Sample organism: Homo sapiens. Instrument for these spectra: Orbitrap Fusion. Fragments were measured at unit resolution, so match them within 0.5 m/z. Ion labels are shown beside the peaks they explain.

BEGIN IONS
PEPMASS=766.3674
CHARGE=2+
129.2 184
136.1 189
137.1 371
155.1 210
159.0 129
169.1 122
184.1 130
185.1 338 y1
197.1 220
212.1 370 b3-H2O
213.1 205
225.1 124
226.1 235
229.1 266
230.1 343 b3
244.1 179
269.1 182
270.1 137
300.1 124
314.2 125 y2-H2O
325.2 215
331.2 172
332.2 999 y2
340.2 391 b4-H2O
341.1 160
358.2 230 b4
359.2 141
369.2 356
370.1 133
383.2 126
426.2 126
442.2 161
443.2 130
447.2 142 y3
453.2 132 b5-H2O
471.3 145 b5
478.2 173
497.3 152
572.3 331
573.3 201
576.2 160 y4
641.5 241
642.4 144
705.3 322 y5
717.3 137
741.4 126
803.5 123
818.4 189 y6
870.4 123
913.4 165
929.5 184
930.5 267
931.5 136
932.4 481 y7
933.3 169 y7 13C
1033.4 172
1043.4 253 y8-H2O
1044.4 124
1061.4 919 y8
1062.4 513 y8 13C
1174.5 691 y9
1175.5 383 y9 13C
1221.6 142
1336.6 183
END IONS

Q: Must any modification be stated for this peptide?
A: Yes. Mods: a heavy SILAC label on R13.

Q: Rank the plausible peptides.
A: AGTQIENIEEDFR[Label:13C(6)15N(4)], probability 99%

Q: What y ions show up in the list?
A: y1, y2, y3, y4, y5, y6, y7, y8 and y9.

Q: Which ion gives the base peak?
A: At m/z 332.2: y2, corresponding to the last 2 residues (FR), charge 1+.

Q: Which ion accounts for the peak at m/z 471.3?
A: m/z 471.3: b5, the first 5 residues (AGTQI), charge 1+.

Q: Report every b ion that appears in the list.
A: b3, b4 and b5.